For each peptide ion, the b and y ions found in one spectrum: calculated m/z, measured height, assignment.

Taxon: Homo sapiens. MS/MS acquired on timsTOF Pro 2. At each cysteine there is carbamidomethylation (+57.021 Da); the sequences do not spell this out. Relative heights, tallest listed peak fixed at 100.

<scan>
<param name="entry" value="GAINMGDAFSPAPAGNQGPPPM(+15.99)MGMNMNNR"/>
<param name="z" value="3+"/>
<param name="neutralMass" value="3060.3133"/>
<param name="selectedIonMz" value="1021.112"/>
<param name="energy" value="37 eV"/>
<mz_array>487.233 534.245 654.769 659.282 703.296 730.319 731.807 877.387 881.368 916.887 964.419 965.413 967.391 1049.458 1092.974 1132.509 1166.508 1288.051 1471.663</mz_array>
<intensity_array>36 41 58 37 100 9 77 19 4 38 41 50 70 42 66 29 46 48 40</intensity_array>
<annotation>"b5" "y4" "y11^2" "b7" "y12^2" "b8" "y13^2" "b9" "y16^2" "y17^2" "b10" "y18^2" "y8" "y20^2" "y21^2" "b12" "y22^2" "y25^2" "b16"</annotation>
</scan>

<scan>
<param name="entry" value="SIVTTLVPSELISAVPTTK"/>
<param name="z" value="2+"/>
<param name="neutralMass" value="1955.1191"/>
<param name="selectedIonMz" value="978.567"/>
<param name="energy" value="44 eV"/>
<mz_array>300.192 401.239 446.261 502.287 545.329 615.371 616.366 703.398 714.440 1242.694 1341.762</mz_array>
<intensity_array>30 52 52 34 27 100 8 34 65 49 21</intensity_array>
<annotation>"b3" "b4" "y4" "b5" "y5" "b6" "y6" "y7" "b7" "y12" "y13"</annotation>
</scan>

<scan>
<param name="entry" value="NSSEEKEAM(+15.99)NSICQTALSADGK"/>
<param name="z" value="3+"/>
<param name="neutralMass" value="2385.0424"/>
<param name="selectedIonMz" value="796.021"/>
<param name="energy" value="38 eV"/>
<mz_array>289.114 390.198 418.157 477.230 511.708 525.748 547.199 568.730 590.314 612.246 661.352 675.294 748.803 762.399 791.864 804.337 812.833 863.356 875.374 890.458 984.954 1022.410 1034.452 1049.475 1050.488 1092.991 1136.452 1163.573 1223.484 1336.568 1364.647</mz_array>
<intensity_array>44 38 2 24 38 46 24 23 28 41 38 40 29 100 32 24 6 26 30 39 32 21 18 22 27 36 18 11 17 11 12</intensity_array>
<annotation>"b3" "y4" "b4" "y5" "b9^2" "y10^2" "b5" "b10^2" "y6" "b11^2" "y7" "b6" "b13^2" "y8" "y15^2" "b7" "b14^2" "b15^2" "b8" "y9" "y18^2" "b9" "b19^2" "y19^2" "y10" "y20^2" "b10" "y11" "b11" "b12" "y13"</annotation>
</scan>

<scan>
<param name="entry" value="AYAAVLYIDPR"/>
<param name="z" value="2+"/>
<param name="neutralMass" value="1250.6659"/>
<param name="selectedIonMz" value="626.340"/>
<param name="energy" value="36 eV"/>
<mz_array>235.108 272.172 306.145 377.182 663.346 776.430 875.499 946.536 1017.573</mz_array>
<intensity_array>59 52 44 60 38 100 39 42 45</intensity_array>
<annotation>"b2" "y2" "b3" "b4" "y5" "y6" "y7" "y8" "y9"</annotation>
</scan>

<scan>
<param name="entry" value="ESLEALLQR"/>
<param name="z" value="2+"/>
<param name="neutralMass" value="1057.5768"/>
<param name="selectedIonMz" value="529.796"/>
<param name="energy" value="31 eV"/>
<mz_array>217.082 303.178 330.166 416.262 459.209 529.346 600.383 729.425 842.509 929.541</mz_array>
<intensity_array>17 17 6 23 26 100 78 91 13 15</intensity_array>
<annotation>"b2" "y2" "b3" "y3" "b4" "y4" "y5" "y6" "y7" "y8"</annotation>
</scan>

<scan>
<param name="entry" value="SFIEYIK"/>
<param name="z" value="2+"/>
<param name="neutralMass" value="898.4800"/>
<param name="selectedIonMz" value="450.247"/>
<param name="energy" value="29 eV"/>
<mz_array>260.197 348.192 423.260 552.303 665.387 812.455</mz_array>
<intensity_array>58 56 61 90 100 41</intensity_array>
<annotation>"y2" "b3" "y3" "y4" "y5" "y6"</annotation>
</scan>

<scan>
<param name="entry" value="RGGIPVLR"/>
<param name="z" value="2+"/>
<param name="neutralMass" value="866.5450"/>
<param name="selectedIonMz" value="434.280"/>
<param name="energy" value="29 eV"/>
<mz_array>271.151 288.203 384.235 387.271 481.288 484.324 580.357 597.408 693.441 711.451</mz_array>
<intensity_array>35 40 55 46 14 100 100 38 34 44</intensity_array>
<annotation>"b3" "y2" "b4" "y3" "b5" "y4" "b6" "y5" "b7" "y7"</annotation>
</scan>

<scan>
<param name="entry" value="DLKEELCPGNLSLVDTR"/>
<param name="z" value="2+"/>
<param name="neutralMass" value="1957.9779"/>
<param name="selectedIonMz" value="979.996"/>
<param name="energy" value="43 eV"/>
<mz_array>391.194 486.256 603.346 615.298 690.378 728.383 803.462 888.413 1071.579</mz_array>
<intensity_array>70 100 13 56 67 32 41 73 35</intensity_array>
<annotation>"y3" "b4" "y5" "b5" "y6" "b6" "y7" "b7" "y10"</annotation>
</scan>

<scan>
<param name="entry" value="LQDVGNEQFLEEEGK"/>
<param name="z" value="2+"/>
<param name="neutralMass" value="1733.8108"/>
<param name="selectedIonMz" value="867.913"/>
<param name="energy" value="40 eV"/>
<mz_array>242.150 333.177 357.177 456.245 462.219 591.262 627.310 704.346 851.415 884.411 979.473 1108.516 1144.563 1222.559 1279.580 1378.649</mz_array>
<intensity_array>100 56 43 67 61 69 56 56 22 36 38 30 29 36 32 14</intensity_array>
<annotation>"b2" "y3" "b3" "b4" "y4" "y5" "b6" "y6" "y7" "b8" "y8" "y9" "b10" "y10" "y11" "y12"</annotation>
</scan>